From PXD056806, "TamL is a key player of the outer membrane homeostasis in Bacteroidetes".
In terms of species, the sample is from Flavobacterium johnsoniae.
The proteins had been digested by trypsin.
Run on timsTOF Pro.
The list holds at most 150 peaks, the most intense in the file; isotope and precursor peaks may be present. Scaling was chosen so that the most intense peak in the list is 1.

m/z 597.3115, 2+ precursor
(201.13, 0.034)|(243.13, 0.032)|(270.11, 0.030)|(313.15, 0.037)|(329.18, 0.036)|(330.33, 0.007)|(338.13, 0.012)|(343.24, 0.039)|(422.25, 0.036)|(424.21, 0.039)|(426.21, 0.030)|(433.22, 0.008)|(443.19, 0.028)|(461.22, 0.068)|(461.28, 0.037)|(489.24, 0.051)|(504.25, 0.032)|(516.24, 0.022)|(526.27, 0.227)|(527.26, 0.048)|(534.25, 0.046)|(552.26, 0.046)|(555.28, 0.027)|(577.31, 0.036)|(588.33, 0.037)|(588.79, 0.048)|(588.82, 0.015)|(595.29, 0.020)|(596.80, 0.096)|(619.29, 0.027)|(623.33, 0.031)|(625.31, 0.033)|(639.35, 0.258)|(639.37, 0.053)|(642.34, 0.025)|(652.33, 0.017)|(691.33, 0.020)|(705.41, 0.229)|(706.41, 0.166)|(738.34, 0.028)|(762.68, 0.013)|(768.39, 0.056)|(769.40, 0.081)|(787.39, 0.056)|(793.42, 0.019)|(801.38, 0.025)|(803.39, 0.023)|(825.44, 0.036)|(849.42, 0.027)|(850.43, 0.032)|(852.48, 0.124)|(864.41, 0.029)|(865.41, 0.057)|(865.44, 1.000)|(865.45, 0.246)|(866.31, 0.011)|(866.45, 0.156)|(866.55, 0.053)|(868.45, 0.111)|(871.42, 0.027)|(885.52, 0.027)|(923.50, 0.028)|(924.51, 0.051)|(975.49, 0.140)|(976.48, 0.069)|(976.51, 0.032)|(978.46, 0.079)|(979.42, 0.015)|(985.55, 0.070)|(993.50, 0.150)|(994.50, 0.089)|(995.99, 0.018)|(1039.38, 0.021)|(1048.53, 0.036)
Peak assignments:
865.44  y(7)
639.35  y(5)
526.27  y(4)
866.45  y(7) isotope
993.50  y(8)
975.49  y(8)-18
994.50  y(8) isotope
769.40  b(7)
976.48  y(8)-18 isotope
768.39  y(6)
588.79  precursor-17^2
424.21  y(7)-18^2
329.18  b(3)
201.13  b(2)
555.28  b(5)
Shortlist:
  SLQPELTYSR: medium, 80%
  SLQPEITYSR: very low, 15%
Precursor neutral mass: 1192.608 Da